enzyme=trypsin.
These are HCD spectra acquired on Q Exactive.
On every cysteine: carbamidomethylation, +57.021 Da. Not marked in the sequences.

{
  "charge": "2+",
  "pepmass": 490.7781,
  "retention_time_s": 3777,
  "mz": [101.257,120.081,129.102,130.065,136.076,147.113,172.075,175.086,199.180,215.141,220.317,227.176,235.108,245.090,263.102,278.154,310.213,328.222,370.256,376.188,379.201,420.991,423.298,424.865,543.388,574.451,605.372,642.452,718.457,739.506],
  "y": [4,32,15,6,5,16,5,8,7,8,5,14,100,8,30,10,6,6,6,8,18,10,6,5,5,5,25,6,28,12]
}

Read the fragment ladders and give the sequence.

Precursor m/z = 490.7781, charge = 2+, neutral mass = 979.542 Da.

y ladder (C-terminus first), start = water + proton (19.018):
y1 147.113: +128.095 = K
y2 278.154: +131.041 = M
y3 379.201: +101.047 = T
y5 605.372: +226.171 = possibly L/I + L/I
y6 718.457: +113.085 = L/I
MH+ minus the last y ion: 262.09 = perhaps D + F, or M + M (order unknown)

b series, reading in from the N-terminus, initial value a proton (1.007):
b2 263.102: +262.095 = perhaps D + F, or M + M (order unknown)
b3 376.188: +113.086 = L/I

These steps get as far as [gap 262.095]L[gap 226.171]TMK, leaving the gaps open. Any L could be I.

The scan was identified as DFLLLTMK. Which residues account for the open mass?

Gap 262.095 -> DF (262.095)
Gap 226.171 -> LL (226.168)
Whole peptide: calculated 979.541 Da, measured 979.542.

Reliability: 0.99
Identified fragments:
120.081	imm F
129.102	y1-H2O
147.113	y1
199.180	int. LL-CO
215.141	int. LT
227.176	int. LL
235.108	a2
245.090	b2-H2O
263.102	b2
278.154	y2
310.213	int. LLT-H2O
328.222	int. LLT
376.188	b3
379.201	y3
605.372	y5
718.457	y6